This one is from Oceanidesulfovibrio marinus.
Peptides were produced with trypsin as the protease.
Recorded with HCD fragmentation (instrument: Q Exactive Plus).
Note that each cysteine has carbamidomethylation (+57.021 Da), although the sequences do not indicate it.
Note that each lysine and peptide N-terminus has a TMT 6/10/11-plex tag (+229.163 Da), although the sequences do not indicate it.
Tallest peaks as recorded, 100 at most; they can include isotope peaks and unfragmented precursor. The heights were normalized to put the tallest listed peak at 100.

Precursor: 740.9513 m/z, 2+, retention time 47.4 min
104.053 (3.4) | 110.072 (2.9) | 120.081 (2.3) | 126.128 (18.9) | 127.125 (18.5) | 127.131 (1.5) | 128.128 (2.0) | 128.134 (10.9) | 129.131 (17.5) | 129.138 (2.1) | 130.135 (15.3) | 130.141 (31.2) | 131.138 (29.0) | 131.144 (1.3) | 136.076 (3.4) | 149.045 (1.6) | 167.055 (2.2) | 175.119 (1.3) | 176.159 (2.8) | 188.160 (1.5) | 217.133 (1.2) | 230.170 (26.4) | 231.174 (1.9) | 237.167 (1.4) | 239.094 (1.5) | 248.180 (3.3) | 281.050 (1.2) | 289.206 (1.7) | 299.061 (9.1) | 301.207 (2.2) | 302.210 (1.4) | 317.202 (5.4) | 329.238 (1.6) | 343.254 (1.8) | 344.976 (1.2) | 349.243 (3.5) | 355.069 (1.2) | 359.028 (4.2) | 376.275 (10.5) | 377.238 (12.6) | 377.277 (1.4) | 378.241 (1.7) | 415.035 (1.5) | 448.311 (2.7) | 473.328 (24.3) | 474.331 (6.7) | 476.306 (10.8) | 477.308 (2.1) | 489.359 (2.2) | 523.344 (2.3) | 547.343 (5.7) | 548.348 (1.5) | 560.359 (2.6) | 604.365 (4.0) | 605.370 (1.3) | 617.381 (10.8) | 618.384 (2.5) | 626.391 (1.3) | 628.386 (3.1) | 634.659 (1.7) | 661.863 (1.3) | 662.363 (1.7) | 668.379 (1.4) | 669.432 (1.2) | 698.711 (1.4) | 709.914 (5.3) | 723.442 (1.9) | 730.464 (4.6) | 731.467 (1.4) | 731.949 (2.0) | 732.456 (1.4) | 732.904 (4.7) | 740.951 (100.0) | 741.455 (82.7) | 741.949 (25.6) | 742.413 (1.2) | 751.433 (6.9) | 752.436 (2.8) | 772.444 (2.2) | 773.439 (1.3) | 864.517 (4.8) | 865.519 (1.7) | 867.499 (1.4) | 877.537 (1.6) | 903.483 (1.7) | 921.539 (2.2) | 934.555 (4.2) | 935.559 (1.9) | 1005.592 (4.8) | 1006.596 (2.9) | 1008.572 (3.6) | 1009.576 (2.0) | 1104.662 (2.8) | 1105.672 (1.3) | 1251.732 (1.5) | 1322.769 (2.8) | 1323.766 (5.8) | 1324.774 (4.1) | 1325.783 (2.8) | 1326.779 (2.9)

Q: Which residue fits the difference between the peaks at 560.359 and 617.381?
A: The distance between the peaks is 57.022, which fits the residue mass of glycine (G), 57.021.

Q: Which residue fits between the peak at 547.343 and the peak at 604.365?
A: The residue matching the gap of 57.022 is glycine (G), residue mass 57.021.

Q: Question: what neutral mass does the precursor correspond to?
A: Taking the proton mass 1.00728 off the m/z and then multiplying by 2 gives 1479.888 Da.

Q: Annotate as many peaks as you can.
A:
ion	m/z
imm F	120.081
tag reporter	126.128
tag reporter	127.125
tag reporter	127.131
tag reporter	128.128
tag reporter	128.134
tag reporter	129.131
tag reporter	129.138
tag reporter	130.135
tag reporter	130.141
tag reporter	131.138
tag reporter	131.144
tag ion	230.170
tag ion+i	231.174
a1	349.243
y1	376.275
b1	377.238
y1+i	377.277
b1+i	378.241
a2	448.311
y2	473.328
y2+i	474.331
b2	476.306
b2+i	477.308
b3	547.343
b3+i	548.348
y3	560.359
b4	604.365
b4+i	605.370
y4	617.381
y4+i	618.384
a5	723.442
y5	730.464
y5+i	731.467
precursor-H2O²⁺	731.949
precursor-H2O²⁺+i	732.456
precursor²⁺	740.951
precursor²⁺+i	741.455
b5	751.433
b5+i	752.436
b6	864.517
b6+i	865.519
y6	877.537
b7	921.539
y7	934.555
y7+i	935.559
y8	1005.592
y8+i	1006.596
b8	1008.572
b8+i	1009.576
y9	1104.662
y9+i	1105.672

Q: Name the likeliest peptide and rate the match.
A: FVAGFIGSPK (99%)

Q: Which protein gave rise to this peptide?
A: ABC transporter ATP-binding protein (DQK91_11135, A0A6P1ZG30), residues 229 to 238.

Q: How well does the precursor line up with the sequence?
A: +1.7 ppm, based on a calculated m/z of 740.9500.

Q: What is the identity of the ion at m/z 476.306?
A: The signal at m/z 476.306 is annotated b2: the first 2 residues (FV), charge 1+.

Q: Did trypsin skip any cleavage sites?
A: No, none.